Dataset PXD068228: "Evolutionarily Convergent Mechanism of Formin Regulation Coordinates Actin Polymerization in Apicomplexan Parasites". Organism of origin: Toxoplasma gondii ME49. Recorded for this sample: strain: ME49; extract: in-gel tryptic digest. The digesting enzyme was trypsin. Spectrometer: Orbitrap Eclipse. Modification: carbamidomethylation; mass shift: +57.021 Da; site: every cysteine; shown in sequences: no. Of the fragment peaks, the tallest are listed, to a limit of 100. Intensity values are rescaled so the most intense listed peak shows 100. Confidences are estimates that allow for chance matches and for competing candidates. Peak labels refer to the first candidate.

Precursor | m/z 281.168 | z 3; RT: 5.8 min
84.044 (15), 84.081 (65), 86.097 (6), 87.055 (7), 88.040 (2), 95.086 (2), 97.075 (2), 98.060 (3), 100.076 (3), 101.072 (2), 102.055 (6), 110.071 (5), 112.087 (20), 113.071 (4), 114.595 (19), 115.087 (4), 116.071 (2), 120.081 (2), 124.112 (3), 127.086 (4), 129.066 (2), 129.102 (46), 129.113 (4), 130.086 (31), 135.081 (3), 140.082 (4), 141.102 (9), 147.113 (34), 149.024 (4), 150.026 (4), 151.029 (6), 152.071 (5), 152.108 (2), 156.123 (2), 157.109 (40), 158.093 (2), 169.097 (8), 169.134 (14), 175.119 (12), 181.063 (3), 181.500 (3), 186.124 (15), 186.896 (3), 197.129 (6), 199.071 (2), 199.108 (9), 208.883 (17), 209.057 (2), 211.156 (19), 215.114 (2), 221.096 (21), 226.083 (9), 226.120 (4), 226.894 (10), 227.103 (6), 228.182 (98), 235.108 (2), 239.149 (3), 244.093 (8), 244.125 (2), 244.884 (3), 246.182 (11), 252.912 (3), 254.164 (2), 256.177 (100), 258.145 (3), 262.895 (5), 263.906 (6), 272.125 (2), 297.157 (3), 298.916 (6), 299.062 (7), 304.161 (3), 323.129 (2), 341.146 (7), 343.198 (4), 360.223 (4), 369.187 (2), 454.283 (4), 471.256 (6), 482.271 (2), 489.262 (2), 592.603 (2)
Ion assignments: imm. E-H2O at 84.044 | imm. K-NH3 at 84.081 | imm. N at 87.055 | imm. E at 102.055 | imm. R-NH3 at 112.087 | b2-NH3++ at 120.081 | y1-H2O at 129.102 | a1 at 129.113 | y1-NH3 at 130.086 | y1 at 147.113 | a2 at 228.182 | b2-NH3 at 239.149 | y2 at 246.182 | b2 at 256.177 | internal PEN at 341.146 | y6++ at 343.198 | y3 at 360.223 | y4-H2O at 471.256 | b4 at 482.271 | y4 at 489.262
Sequence: RVPENVK - 99%
PTMs: none
Calculated mass: 840.4818 Da
Intensity explained: 55%
Backbone bonds with an ion: 6 of 6
Residues the ladder does not order: none